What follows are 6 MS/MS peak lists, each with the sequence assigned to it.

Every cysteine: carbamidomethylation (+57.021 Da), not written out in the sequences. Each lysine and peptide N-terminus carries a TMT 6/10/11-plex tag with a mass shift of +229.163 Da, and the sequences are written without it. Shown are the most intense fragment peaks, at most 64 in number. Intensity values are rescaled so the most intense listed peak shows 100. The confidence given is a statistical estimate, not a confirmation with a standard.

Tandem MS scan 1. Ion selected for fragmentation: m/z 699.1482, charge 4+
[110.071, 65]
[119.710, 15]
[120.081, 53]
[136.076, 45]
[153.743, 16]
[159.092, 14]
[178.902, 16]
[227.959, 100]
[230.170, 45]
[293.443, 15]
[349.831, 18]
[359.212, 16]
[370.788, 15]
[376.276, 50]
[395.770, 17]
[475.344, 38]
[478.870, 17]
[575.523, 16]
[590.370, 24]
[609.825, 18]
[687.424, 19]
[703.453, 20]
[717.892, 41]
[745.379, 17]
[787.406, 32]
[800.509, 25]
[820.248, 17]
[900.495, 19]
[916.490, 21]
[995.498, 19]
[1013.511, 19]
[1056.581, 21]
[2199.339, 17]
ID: EALEDIVGHLQSQLSIQLDVK
Assignment confidence: 0.90
Modified residues: only the fixed ones; Backbone bonds with an ion: 9 of 20; Protein: T-complex protein 1 subunit gamma (CCT3, P48605); Protein's organism: Drosophila melanogaster; Residues whose order the peaks leave open: A2-D5, V7-G8, H9-Q11, S12-Q17
Peaks accounted for: 376.276 [y1]; 475.344 [y2]; 590.370 [y3]; 703.453 [y4]; 359.212 [b1]; 787.406 [b5]; 900.495 [b6]; 1056.581 [b8]; 717.892 [b11++]; 916.490 [b15-H2O++]; 110.071 [imm(H)]; 230.170 [cleaved tag]

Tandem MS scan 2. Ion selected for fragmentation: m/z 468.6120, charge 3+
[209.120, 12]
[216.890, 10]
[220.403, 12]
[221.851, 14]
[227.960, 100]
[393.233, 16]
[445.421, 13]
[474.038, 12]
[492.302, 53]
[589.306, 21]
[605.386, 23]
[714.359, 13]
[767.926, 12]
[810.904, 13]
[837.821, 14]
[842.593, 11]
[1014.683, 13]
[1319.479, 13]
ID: YVLPLGTQQR
Assignment confidence: 0.90
Modified residues: only the fixed ones; Backbone bonds with an ion: 4 of 9; Protein: Heat shock protein 26 (Hsp26, P02517); Protein's organism: Drosophila melanogaster; Residues whose order the peaks leave open: P4-L5, G6-R10
Peaks accounted for: 589.306 [y5]; 393.233 [b1]; 492.302 [b2]; 605.386 [b3]

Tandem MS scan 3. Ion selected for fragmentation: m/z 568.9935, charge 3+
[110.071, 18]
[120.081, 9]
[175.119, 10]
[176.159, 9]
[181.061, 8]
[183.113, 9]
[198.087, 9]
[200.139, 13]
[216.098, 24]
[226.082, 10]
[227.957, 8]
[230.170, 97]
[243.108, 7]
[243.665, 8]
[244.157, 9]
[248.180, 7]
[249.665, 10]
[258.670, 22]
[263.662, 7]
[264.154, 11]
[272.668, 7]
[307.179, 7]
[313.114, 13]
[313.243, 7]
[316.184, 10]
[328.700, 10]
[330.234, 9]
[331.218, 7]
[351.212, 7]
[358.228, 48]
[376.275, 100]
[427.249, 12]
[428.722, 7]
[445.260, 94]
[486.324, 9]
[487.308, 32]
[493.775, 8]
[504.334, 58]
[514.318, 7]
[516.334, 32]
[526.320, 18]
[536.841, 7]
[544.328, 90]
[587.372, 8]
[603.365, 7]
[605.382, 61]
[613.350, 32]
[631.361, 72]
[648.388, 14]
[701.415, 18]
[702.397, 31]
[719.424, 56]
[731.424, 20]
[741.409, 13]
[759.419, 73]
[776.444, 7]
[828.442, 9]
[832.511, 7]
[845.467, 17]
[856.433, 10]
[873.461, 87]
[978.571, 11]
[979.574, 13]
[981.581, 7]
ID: QSVSQNLNTQK
Assignment confidence: 0.99
Modified residues: only the fixed ones; Backbone bonds with an ion: 10 of 10; Protein: LD15904p (pzg, Q9VP57); Protein's organism: Drosophila melanogaster; Residues whose order the peaks leave open: none
Peaks accounted for: 376.275 [y1]; 504.334 [y2]; 605.382 [y3]; 719.424 [y4]; 832.511 [y5]; 358.228 [b1]; 445.260 [b2]; 544.328 [b3]; 631.361 [b4]; 759.419 [b5]; 873.461 [b6]; 486.324 [y2-H2O]; 487.308 [y2-NH3]; 244.157 [y2-NH3++]; 587.372 [y3-H2O]; 701.415 [y4-H2O]; 702.397 [y4-NH3]; 351.212 [y4-H2O++]; 427.249 [b2-H2O]; 526.320 [b3-H2O]; 613.350 [b4-H2O]; 741.409 [b5-H2O]; 856.433 [b6-NH3]; 330.234 [a1]; 516.334 [a3]; 603.365 [a4]; 731.424 [a5]; 845.467 [a6]; 198.087 [internal-SQ-H2O]; 216.098 [internal-SQ]; 243.108 [internal-QN]; 230.170 [cleaved tag]

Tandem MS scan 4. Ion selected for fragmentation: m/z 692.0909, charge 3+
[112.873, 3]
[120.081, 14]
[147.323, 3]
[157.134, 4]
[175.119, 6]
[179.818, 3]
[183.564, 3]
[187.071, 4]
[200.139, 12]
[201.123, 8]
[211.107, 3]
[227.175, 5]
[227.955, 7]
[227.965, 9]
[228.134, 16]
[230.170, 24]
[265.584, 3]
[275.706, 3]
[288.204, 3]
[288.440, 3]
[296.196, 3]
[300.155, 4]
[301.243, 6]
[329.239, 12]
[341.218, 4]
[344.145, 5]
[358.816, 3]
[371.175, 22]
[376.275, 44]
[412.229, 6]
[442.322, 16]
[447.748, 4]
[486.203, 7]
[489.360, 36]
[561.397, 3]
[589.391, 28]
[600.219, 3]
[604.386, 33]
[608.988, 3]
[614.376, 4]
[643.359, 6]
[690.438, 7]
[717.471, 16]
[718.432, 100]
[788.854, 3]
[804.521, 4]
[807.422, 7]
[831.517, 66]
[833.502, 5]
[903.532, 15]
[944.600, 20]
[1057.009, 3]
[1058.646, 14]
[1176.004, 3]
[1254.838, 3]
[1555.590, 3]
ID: VLFEILNLADLDIK
Assignment confidence: 0.99
Modified residues: only the fixed ones; Backbone bonds with an ion: 12 of 13; Protein: Apolipophorins (apolpp, Q9V496); Protein's organism: Drosophila melanogaster; Residues whose order the peaks leave open: A9-D10
Peaks accounted for: 376.275 [y1]; 489.360 [y2]; 604.386 [y3]; 717.471 [y4]; 903.532 [y6]; 329.239 [b1]; 442.322 [b2]; 589.391 [b3]; 718.432 [b4]; 831.517 [b5]; 944.600 [b6]; 1058.646 [b7]; 301.243 [a1]; 561.397 [a3]; 690.438 [a4]; 187.071 [internal-AD]; 200.139 [internal-LN-CO]; 227.175 [internal-IL]; 228.134 [internal-LN]; 300.155 [internal-LAD]; 341.218 [internal-ILN]; 344.145 [internal-DLD]; 120.081 [imm(F)]; 230.170 [cleaved tag]

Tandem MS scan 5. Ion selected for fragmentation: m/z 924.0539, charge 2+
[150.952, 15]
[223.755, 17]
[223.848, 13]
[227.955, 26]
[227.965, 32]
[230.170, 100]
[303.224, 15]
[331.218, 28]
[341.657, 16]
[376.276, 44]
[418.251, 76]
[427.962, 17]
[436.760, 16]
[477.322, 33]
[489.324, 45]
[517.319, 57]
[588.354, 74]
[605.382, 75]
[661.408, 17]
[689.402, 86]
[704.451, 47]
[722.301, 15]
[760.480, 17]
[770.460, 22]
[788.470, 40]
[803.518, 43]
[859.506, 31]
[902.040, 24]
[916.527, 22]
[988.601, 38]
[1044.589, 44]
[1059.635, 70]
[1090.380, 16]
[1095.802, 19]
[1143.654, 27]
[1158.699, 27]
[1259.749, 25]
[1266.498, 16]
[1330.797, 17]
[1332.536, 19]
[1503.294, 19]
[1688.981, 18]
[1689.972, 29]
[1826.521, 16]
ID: TSVATVAGGAVVGATK
Assignment confidence: 0.99
Modified residues: only the fixed ones; Backbone bonds with an ion: 13 of 15; Protein: 205 kDa microtubule-associated protein (Map205, P23226); Protein's organism: Drosophila melanogaster; Residues whose order the peaks leave open: G9-A10, G13-A14
Peaks accounted for: 376.276 [y1]; 477.322 [y2]; 605.382 [y4]; 704.451 [y5]; 803.518 [y6]; 988.601 [y9]; 1059.635 [y10]; 1158.699 [y11]; 1259.749 [y12]; 1330.797 [y13]; 331.218 [b1]; 418.251 [b2]; 517.319 [b3]; 588.354 [b4]; 689.402 [b5]; 788.470 [b6]; 859.506 [b7]; 916.527 [b8]; 1044.589 [b10]; 1143.654 [b11]; 770.460 [b6-H2O]; 303.224 [a1]; 489.324 [a3]; 661.408 [a5]; 760.480 [a6]; 230.170 [cleaved tag]

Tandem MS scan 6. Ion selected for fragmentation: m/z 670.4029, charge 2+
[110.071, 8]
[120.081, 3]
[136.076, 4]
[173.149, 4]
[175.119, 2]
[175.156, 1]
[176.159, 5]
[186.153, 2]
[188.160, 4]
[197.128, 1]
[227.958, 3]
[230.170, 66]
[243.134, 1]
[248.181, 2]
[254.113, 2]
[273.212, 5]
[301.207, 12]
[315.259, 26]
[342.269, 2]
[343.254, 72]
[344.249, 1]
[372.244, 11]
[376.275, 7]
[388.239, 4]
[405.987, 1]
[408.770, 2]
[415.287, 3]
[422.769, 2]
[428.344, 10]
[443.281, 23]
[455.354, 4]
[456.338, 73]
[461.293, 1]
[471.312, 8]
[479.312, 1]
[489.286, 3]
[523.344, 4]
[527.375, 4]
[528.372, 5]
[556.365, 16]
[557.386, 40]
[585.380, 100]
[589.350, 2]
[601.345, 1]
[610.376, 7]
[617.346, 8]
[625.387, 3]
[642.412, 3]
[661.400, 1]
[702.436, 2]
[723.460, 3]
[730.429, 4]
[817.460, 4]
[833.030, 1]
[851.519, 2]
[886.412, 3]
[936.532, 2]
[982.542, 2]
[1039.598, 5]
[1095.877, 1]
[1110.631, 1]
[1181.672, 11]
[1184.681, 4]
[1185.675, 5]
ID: ASTQLSFK
Assignment confidence: 0.90
Modified residues: only the fixed ones; Backbone bonds with an ion: 7 of 7; Protein: Protein Peter pan (ppan, Q9VDE5); Protein's organism: Drosophila melanogaster; Residues whose order the peaks leave open: none
Peaks accounted for: 376.275 [y1]; 523.344 [y2]; 610.376 [y3]; 723.460 [y4]; 851.519 [y5]; 1039.598 [y7]; 301.207 [b1]; 388.239 [b2]; 489.286 [b3]; 617.346 [b4]; 730.429 [b5]; 817.460 [b6]; 273.212 [a1]; 461.293 [a3]; 589.350 [a4]; 702.436 [a5]; 661.400 [parent-H2O++]; 120.081 [imm(F)]; 230.170 [cleaved tag]

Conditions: The biological source of the sample is Drosophila melanogaster. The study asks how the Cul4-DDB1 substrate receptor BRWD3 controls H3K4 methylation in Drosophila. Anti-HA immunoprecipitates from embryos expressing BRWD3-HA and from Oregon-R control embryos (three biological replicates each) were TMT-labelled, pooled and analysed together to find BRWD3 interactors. Sample conditions: material: embryos; time: 18-24 h after egg laying; extract: anti-HA immunoprecipitation; mixed conditions: BRWD3-HA IP and Oregon-R control IP, 3 replicates each. Digestion protease: trypsin. Measured on Orbitrap Fusion (HCD).